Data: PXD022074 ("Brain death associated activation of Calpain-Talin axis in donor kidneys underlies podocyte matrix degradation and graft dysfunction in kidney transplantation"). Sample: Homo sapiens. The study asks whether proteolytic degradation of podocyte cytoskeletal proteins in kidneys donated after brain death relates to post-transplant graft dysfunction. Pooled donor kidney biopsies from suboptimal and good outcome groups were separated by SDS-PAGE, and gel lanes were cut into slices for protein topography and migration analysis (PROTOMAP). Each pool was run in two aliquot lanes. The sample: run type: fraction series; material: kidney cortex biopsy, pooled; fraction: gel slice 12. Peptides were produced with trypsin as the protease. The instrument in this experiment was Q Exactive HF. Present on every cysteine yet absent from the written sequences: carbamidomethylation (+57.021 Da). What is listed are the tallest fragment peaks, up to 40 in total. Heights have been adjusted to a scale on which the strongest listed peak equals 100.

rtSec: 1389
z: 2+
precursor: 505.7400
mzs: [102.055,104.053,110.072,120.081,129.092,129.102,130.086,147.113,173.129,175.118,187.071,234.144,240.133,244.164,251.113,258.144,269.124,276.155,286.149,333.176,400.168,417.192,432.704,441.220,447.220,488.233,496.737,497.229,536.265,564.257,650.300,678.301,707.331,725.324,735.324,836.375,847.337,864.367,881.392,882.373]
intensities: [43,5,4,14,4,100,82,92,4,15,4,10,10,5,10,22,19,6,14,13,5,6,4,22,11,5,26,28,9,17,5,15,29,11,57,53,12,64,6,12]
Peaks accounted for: y1 +K = 147.113 | y2 +E = 276.155 | y3 +G = 333.176 | y4 +N = 447.220 | y6 +MF = 725.324 | y7++ +R = 441.220 | b2 +ER = 286.149 | b3 +M = 417.192 | b4 +F = 564.257 | b5 +N = 678.301 | b6 +G = 735.324 | b7 +E = 864.367 | y1-H2O = 129.102 | y1-NH3 = 130.086 | y2-H2O = 258.144 | y7-NH3++ = 432.704 | b2-NH3 = 269.124 | b3-NH3 = 400.168 | b7-NH3 = 847.337 | a1 = 102.055 | a4 = 536.265 | a6 = 707.331 | a7 = 836.375 | p-H2O++ = 496.737 | p-NH3++ = 497.229 | internal GE = 187.071 | imm M = 104.053 | imm F = 120.081
Candidate peptides:
  ERMFNGEK	secure, 99%
Mods: none
Monoisotopic mass: 1009.4651 Da
Mass error: +0.3 ppm
Share of listed intensity explained: 90%
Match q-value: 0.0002
Protein: Glucose-6-phosphate isomerase (GPI, P06744)
Residues: 82-89
Protein's organism: Homo sapiens
Measured neutral mass: 1009.465 Da
Stretches of unproven order: none